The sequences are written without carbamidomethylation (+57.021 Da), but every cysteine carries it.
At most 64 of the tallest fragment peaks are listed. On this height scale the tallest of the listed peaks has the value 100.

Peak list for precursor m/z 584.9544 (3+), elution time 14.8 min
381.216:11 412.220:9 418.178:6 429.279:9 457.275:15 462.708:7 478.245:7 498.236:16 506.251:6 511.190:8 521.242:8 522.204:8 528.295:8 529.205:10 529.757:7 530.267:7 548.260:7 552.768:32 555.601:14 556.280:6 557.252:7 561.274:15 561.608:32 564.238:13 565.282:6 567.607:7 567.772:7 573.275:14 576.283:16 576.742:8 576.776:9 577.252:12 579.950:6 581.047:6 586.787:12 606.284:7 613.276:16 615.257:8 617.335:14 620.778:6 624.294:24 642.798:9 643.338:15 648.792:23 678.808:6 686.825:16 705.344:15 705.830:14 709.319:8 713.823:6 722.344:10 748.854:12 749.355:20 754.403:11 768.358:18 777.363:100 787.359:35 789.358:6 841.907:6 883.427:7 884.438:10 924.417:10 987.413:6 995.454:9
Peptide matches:
  AKGSIATEAHYQDAYK	0.99
Modified residues: none | Molecular formula: C77H117N21O26 | Intensity explained: 50% | Bonds covered: 12 of 15 | Precursor neutral mass: 1751.841 Da | Residues the ladder does not order: T7-E8, Q12-D13, Y15-K16
Peak annotations:
381.216 y3
429.279 a5
457.275 b5
462.708 y7++
498.236 y8++
556.280 b11-H2O++
561.274 y15+++
565.282 b11++
606.284 y5-H2O
613.276 y10++
624.294 y5
648.792 y11++
686.825 b13++
705.344 y12++
713.823 b14-NH3++
722.344 b14++
748.854 y13++
749.355 y13++ isotope
768.358 y14-H2O++
777.363 y14++
787.359 y6
924.417 y7
995.454 y8

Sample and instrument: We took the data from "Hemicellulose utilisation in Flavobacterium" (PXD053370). The sample under study is from Flavobacterium sp. F52. Sample details: strain: DSM2064 (UW101); material: whole cells; medium: minimal A medium with xyloglucan. Proteolytic enzyme: trypsin. Instrument of acquisition: Orbitrap Fusion.